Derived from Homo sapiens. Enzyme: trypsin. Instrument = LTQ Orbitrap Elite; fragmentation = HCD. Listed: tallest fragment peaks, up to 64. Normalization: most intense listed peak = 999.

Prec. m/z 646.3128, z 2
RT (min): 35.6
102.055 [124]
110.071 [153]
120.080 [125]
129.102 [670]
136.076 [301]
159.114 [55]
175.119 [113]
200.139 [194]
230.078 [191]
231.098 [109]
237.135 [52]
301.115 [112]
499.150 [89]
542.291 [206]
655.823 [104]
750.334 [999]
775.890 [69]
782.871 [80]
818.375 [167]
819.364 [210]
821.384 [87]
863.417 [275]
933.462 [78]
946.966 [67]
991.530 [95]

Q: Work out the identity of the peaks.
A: immonium F at 120.080 | y1 at 175.119 | internal AK at 200.139 | b2 at 230.078 | b3 at 301.115 | b5 at 542.291 | y6 at 750.334 | y7 at 863.417

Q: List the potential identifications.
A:
1. DNAKLPC(cam)FNGR, secure